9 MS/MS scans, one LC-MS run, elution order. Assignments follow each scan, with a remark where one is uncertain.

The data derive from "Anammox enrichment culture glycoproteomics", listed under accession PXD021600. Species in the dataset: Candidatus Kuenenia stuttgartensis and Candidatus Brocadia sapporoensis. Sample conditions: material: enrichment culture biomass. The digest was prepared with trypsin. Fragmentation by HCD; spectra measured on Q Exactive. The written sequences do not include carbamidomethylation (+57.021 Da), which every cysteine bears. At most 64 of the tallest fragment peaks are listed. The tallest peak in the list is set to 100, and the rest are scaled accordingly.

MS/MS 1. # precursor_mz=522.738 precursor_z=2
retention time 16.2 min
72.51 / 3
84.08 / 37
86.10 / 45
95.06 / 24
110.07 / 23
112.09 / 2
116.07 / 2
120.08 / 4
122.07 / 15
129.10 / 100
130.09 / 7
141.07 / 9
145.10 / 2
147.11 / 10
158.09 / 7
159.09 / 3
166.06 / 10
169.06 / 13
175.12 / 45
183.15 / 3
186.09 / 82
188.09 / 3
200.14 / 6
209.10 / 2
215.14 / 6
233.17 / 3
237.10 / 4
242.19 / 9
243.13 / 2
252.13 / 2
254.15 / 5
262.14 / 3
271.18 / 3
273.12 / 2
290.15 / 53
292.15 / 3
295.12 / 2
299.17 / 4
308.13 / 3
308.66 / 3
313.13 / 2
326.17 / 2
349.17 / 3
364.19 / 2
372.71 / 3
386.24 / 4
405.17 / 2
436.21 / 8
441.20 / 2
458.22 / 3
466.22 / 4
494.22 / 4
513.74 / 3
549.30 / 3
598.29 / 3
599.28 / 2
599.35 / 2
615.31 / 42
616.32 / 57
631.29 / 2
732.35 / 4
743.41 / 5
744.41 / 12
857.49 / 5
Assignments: none
Rank 1: unassigned

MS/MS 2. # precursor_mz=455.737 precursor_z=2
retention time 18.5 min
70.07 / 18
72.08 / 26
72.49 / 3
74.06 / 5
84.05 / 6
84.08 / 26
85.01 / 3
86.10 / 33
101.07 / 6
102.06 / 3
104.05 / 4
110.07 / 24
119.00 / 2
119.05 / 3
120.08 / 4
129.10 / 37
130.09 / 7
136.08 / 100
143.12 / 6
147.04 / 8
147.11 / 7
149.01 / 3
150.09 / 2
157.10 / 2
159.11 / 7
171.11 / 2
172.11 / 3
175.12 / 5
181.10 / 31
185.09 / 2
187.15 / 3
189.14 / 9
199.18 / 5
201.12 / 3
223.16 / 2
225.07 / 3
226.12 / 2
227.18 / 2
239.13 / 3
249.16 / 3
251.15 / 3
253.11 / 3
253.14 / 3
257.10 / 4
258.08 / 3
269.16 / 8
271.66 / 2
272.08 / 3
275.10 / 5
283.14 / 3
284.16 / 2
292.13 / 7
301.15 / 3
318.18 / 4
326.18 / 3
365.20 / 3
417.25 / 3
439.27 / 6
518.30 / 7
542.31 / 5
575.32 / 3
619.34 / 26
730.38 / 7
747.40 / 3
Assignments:
y1 +R[Methyl]: 189.14
y2 +E: 318.18
y3 +V: 417.25
y4 +T: 518.30
y5 +T: 619.34
y6 +Q: 747.40
b2 +YQ: 292.13
y1-NH3: 172.11
y2-NH3: 301.15
y6-NH3: 730.38
y6-H2O(2+): 365.20
b2-NH3: 275.10
imm V: 72.08
imm T: 74.06
imm E-H2O: 84.05
imm Q: 101.07
imm E: 102.06
imm Y: 136.08
Rank 1: YQTTVER[Methyl] - 60% or YQTTVE[Methyl]R - 25%
Localization is not certain.

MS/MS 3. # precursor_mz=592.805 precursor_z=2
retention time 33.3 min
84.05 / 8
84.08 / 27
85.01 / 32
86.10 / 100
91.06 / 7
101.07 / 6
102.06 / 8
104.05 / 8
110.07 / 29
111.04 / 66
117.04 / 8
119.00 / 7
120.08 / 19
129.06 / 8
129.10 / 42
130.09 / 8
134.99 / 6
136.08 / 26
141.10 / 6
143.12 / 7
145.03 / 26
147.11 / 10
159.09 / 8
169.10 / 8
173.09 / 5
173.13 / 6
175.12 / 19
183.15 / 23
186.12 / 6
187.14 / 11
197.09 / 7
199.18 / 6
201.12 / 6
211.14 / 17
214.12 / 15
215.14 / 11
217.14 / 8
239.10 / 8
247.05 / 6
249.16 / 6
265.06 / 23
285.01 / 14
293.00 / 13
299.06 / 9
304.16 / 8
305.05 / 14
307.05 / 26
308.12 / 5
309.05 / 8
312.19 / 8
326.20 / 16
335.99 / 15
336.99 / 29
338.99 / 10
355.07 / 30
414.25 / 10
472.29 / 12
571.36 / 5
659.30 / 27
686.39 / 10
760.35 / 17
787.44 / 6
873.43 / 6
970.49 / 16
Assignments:
y1 +R: 175.12
y2 +E: 304.16
y5 +PEE: 659.30
y6 +T: 760.35
y7 +L: 873.43
y8 +P: 970.49
b2 +VN: 214.12
b2-NH3: 197.09
a2: 186.12
internal-PLT: 312.19
imm E-H2O: 84.05
imm L/I: 86.10
imm E: 102.06
Rank 1: VNPLTPEEER as its M+1 isotope - 90%

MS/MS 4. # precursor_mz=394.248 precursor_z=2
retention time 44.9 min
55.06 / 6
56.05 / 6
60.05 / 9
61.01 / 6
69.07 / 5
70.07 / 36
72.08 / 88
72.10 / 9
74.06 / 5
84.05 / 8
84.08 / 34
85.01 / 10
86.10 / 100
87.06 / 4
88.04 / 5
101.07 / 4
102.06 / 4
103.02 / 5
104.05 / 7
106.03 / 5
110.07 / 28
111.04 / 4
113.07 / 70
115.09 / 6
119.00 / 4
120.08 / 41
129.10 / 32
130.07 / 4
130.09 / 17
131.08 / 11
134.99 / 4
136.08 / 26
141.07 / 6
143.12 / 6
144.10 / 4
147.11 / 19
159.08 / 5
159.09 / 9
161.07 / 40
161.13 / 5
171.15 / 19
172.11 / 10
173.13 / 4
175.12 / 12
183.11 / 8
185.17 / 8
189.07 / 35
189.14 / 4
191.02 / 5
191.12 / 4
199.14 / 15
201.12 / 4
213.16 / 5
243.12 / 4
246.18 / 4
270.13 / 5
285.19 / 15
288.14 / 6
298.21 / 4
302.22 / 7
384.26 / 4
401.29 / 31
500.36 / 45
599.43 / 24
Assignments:
y1 +R[Methyl]: 189.14
y2 +I: 302.22
y3 +V: 401.29
y4 +V: 500.36
y5 +V: 599.43
b2 +GM: 189.07
b3 +V: 288.14
y1-NH3: 172.11
y2-NH3: 285.19
y3-NH3: 384.26
b3-H2O: 270.13
a2: 161.07
internal-VV-CO: 171.15
internal-VI-CO: 185.17
internal-VV: 199.14
internal-VI: 213.16
internal-VVV: 298.21
imm V: 72.08
imm L/I: 86.10
imm M: 104.05
Rank 1: GMVVVIR[Methyl] - 90%

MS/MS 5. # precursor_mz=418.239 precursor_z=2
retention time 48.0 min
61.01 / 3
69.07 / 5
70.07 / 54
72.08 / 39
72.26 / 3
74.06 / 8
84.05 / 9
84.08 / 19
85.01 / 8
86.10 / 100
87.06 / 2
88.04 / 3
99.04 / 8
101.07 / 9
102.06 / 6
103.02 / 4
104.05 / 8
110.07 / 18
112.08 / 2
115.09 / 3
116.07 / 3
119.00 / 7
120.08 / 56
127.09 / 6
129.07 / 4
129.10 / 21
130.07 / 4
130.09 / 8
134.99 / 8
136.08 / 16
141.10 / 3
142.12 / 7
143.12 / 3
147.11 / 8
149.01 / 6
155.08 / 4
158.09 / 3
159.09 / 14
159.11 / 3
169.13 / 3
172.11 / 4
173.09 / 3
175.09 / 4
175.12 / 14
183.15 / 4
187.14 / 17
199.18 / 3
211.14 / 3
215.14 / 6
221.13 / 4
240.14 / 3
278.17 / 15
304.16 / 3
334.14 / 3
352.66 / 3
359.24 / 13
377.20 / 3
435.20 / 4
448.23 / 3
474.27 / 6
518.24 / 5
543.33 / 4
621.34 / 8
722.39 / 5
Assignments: none
Rank 1: unknown

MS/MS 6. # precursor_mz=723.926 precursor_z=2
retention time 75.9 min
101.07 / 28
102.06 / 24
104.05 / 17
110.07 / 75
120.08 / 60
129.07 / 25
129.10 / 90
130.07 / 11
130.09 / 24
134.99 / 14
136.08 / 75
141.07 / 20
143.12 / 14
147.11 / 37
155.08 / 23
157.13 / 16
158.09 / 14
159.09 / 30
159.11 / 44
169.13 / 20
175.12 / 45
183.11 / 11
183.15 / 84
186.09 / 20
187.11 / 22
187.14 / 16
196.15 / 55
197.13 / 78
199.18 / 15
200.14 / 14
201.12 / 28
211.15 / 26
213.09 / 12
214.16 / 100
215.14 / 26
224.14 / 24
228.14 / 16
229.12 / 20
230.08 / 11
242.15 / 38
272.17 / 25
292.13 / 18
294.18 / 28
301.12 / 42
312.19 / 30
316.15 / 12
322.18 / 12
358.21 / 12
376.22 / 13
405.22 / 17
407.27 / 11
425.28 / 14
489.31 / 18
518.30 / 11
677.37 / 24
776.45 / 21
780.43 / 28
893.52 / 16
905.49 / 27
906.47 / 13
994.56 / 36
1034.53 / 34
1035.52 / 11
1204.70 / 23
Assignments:
y1 +K: 147.11
y3 +QT: 376.22
y6 +YQI: 780.43
y7 +L: 893.52
y8 +T: 994.56
y10 +PI: 1204.70
b2 +QL: 242.15
y1-H2O: 129.10
y1-NH3: 130.09
y3-H2O: 358.21
b2-H2O: 224.14
a1: 101.07
a2: 214.16
internal-PIT-H2O: 294.18
internal-PIT: 312.19
internal-LYQ: 405.22
internal-LPIT: 425.28
internal-LYQI: 518.30
imm Y: 136.08
Rank 1: QLPITLYQIQTK as its M+1 isotope - 99%

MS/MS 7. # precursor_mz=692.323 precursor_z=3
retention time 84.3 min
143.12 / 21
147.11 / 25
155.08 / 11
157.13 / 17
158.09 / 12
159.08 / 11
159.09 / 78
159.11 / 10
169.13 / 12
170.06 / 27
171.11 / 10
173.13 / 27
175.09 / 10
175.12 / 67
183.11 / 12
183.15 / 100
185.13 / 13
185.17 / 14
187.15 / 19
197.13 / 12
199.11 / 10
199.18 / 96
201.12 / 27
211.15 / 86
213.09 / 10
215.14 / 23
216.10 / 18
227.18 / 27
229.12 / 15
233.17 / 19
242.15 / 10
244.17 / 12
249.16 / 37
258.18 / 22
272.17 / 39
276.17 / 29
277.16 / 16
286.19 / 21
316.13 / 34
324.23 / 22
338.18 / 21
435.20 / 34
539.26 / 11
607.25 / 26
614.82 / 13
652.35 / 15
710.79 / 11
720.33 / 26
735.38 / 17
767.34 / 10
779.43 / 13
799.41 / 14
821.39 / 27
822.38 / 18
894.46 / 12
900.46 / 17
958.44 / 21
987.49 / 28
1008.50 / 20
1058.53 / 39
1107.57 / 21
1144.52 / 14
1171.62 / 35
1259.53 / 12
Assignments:
y1 +R: 175.12
y3 +ME: 435.20
y5 +GD: 607.25
y6 +I: 720.33
y7 +T: 821.39
y8 +H: 958.44
y10 +GE: 1144.52
y11 +D: 1259.53
b2 +II: 227.18
y1-NH3: 158.09
a2: 199.18
imm W: 159.09
Rank 1: IIWELCDGEHTIGDMER as its M+1 isotope - 99%

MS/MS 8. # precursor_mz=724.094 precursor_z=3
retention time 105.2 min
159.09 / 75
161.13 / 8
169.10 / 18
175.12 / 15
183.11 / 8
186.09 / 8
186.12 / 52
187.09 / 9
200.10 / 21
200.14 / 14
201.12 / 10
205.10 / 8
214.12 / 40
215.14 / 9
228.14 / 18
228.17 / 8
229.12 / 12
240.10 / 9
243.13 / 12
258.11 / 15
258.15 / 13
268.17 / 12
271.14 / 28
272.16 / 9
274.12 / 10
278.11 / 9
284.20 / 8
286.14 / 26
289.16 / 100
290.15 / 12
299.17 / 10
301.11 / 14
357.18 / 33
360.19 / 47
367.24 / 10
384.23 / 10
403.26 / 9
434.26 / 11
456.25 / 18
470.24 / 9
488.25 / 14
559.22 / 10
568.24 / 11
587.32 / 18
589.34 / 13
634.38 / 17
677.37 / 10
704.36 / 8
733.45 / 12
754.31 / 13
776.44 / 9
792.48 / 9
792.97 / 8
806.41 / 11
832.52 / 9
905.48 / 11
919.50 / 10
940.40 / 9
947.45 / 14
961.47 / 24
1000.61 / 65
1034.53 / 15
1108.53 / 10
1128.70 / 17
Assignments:
y4: 434.26
y6 +SI: 634.38
y7 +V: 733.45
y8 +V: 832.52
y10 +PA: 1000.61
y11 +K: 1128.70
y15(2+): 792.48
b2 +[Formyl]-IF: 289.16
b3 +A: 360.19
b4 +Q: 488.25
b5 +V: 587.32
y2-H2O: 228.17
b2-H2O: 271.14
b4-H2O: 470.24
internal-PAV: 268.17
internal-AQV: 299.17
internal-VEQ: 357.18
internal-PAVV: 367.24
internal-QVVE: 456.25
Rank 1: [Formyl]-IFAQVVEQVKPAVVSITSVK - 90%

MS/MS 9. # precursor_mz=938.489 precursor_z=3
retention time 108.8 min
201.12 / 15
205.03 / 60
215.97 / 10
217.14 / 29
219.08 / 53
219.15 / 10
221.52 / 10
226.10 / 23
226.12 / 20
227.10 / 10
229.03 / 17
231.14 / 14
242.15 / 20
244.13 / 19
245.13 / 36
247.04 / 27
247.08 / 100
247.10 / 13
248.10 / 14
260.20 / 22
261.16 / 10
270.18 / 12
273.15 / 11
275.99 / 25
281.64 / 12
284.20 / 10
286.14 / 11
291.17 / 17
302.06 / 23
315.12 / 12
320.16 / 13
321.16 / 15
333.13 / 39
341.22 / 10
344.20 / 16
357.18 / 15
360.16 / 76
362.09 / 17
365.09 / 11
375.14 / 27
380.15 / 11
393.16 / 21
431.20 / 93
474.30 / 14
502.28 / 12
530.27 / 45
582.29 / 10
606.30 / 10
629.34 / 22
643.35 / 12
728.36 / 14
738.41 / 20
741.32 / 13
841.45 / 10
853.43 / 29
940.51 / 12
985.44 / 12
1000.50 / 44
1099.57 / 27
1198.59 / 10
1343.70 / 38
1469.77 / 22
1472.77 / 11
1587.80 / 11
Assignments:
y2 +IK: 260.20
y4 +DV: 474.30
y6 +YT: 738.41
y7 +D: 853.43
y8 +F: 1000.50
y9 +V: 1099.57
y11 +PF: 1343.70
b2 +DM: 247.08
b3 +L: 360.16
b4 +A: 431.20
b5 +V: 530.27
b6 +V: 629.34
b14: 1469.77
y12-NH3(2+): 728.36
a2: 219.08
internal-PF-CO: 217.14
internal-LGA: 242.15
internal-DK: 244.13
internal-PF: 245.13
internal-AVV: 270.18
internal-LAV: 284.20
internal-VLGA: 341.22
internal-PFV: 344.20
internal-GAID: 357.18
internal-DYT: 380.15
internal-PFVFD: 606.30
Rank 1: DMLAVVLGAIDKNEPFVFDYTDVIK as its M+1 isotope - 90% or DMLAVVLGAIDKN[Deamidated]EPFVFDYTDVIK - 5%
The 1 Da shift has two readings: isotope or deamidation.